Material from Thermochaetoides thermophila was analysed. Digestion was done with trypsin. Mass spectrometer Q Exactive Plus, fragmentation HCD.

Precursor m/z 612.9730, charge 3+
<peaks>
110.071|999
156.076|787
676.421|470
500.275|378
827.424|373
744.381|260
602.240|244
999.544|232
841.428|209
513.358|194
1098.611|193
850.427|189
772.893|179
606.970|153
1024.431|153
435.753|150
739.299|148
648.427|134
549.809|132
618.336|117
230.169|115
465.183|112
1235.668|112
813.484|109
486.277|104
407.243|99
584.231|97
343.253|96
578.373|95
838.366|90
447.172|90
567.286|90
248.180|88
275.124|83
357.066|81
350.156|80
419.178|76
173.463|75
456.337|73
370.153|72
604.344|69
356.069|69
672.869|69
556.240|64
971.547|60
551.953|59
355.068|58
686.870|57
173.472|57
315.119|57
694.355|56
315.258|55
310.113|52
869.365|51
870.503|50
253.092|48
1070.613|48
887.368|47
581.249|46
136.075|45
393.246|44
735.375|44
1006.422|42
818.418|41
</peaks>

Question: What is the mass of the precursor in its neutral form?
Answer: 1835.897 Da. Working: subtract the proton mass 1.00728 from the m/z, then multiply by 3.

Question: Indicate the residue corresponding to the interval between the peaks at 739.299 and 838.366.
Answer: The gap equals 99.067 and corresponds to valine (V), which has a residue mass of 99.068.

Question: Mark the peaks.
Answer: 156.076 [y1], 350.156 [y3], 465.183 [y4], 602.240 [y5], 739.299 [y6], 370.153 [y6²⁺], 838.366 [y7], 1024.431 [y9], 581.249 [y10²⁺], 343.253 [b1], 456.337 [b2], 513.358 [b3], 676.421 [b4], 813.484 [b5], 407.243 [b5²⁺], 870.503 [b6], 435.753 [b6²⁺], 999.544 [b7], 500.275 [b7²⁺], 1098.611 [b8], 549.809 [b8²⁺], 1235.668 [b9], 618.336 [b9²⁺], 686.870 [b10²⁺], 744.381 [b11²⁺], 772.893 [b12²⁺], 841.428 [b13²⁺], 275.124 [y2-H2O], 447.172 [y4-H2O], 584.231 [y5-H2O], 1006.422 [y9-H2O], 735.375 [b11-H2O²⁺], 315.258 [a1], 648.427 [a4], 971.547 [a7], 1070.613 [a8], 606.970 [p-H2O³⁺], 253.092 [internal-HD], 310.113 [internal-HDG], 110.071 [H immonium], 136.075 [Y immonium], 230.169 [tag ion]

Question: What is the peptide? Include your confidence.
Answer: [TMT6plex]-LIGYHGEVHHDGHH
How sure: 0.99

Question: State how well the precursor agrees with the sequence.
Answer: Theoretical m/z = 612.9746, thus error = -2.5 ppm.

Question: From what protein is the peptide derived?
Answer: ATP synthase-like protein (CTHT_0058350, G0SCT4, Chaetomium thermophilum), residues 189 to 202.

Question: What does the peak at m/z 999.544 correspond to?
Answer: m/z 999.544 = b7; the first 7 residues (LIGYHGE), charge 1+.

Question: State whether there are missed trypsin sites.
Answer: The peptide contains none.